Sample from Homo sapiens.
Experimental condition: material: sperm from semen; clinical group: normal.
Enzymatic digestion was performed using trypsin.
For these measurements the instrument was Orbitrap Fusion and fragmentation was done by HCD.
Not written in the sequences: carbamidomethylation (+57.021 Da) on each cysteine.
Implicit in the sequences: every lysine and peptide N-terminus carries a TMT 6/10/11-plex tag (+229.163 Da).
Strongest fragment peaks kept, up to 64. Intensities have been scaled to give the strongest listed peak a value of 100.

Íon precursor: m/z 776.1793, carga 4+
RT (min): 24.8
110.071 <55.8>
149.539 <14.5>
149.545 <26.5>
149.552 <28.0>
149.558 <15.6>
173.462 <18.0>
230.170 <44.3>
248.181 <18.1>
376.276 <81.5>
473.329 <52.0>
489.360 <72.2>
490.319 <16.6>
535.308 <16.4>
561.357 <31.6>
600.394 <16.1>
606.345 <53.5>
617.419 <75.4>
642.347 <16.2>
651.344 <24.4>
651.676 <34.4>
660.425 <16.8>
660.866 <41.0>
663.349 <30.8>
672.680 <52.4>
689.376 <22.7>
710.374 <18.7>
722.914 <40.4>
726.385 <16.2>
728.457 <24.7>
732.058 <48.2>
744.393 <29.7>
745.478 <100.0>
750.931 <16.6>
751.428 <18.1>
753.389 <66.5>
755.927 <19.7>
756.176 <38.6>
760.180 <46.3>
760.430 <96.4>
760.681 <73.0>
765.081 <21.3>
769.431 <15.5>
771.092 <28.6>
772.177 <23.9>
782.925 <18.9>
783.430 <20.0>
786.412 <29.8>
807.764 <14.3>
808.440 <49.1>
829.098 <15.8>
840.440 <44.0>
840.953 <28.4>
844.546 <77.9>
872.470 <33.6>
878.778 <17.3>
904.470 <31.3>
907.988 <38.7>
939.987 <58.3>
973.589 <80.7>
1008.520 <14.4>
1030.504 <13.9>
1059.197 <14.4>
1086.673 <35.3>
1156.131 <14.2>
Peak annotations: y1 +K at 376.276 | y2 +L at 489.360 | y3 +Q at 617.419 | y4 +Q at 745.478 | y5 +V at 844.546 | y6 +E at 973.589 | y7 +L at 1086.673 | y11++ at 769.431 | y15+++ at 751.428 | b3 +ASF at 535.308 | b4 +A at 606.345 | b9++ at 726.385 | b10++ +L at 782.925 | b11++ +N[Deamidated] at 840.440 | b12++ +Q at 904.470 | b13++ +A at 939.987 | b14++ +H at 1008.520 | b14+++ at 672.680 | b15+++ +L at 710.374 | b16+++ +E at 753.389 | b17+++ +V at 786.412 | b18+++ +Q at 829.098 | y3-NH3 at 600.394 | y4-NH3 at 728.457 | y11-H2O++ at 760.430 | b8-CH4SO at 1030.504 | precursor-CH4SO++++ at 760.180 | immonium H at 110.071 | cleaved tag at 230.170 | b10++ 13C at 783.430
Candidate: ASFAPM[Oxidation]EDKLN[Deamidated]QAHLEVQQLK, secure, 98%
Mods: oxidation on M6 and deamidation on N11 | Theoretical neutral mass: 3100.6836 Da | Matched intensity: 58% | Cleavages seen: 15 of 20 | Source protein: Outer dense fiber protein 2 (ODF2, Q5BJF6) | Location: 513-533 | Protein's organism: Homo sapiens | Order not fixed by the main ion series: A1-F3, P5-M6, E7-K9